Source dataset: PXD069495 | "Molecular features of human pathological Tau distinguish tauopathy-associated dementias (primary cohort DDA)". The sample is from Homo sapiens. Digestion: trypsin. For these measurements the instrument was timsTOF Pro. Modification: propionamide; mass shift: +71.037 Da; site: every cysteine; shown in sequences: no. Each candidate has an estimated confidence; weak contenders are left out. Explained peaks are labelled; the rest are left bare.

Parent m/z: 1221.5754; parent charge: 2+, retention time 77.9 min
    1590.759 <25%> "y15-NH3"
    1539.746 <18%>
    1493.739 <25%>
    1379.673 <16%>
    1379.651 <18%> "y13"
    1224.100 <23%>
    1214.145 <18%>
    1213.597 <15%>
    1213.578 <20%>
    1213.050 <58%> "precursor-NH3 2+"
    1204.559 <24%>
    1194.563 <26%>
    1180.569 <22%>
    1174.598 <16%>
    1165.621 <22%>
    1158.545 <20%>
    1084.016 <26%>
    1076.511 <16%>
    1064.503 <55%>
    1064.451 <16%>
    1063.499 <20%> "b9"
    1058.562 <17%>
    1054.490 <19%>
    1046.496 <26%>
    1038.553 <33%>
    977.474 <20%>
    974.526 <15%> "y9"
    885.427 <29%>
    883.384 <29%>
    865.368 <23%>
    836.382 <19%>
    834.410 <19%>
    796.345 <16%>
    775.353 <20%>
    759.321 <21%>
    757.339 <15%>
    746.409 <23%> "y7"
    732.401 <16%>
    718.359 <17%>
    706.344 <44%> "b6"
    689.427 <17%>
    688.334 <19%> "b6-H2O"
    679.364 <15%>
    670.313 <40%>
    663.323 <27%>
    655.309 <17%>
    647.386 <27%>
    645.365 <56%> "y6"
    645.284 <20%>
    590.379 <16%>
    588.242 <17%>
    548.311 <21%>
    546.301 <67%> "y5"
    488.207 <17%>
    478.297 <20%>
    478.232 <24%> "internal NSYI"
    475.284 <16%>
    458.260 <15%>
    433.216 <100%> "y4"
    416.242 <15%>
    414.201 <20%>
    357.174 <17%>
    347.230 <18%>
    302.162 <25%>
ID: ENSYIVEDICSGSDLTVINSGR
Assignment confidence: 90%
Mods: only the fixed ones; Elemental formula: C101H164N28O40S; Monoisotopic mass: 2441.1380 Da; Matched intensity: 30%; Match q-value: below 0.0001; Protein match: Phospholipid phosphatase-related protein type 4 (PLPPR4, Q7Z2D5); Precursor neutral mass: 2441.136 Da; Residues whose order the peaks leave open: E1-V6, E7-I9, C10-S13, D14-L15, N19-R22
Likely also present: DNLAQQSFNMEQANYTIQSLK/2 at m/z 1222.07, with y3 = 347.23, b4 = 414.20, b6 = 670.31, y10 = 1165.62, y13 = 1539.75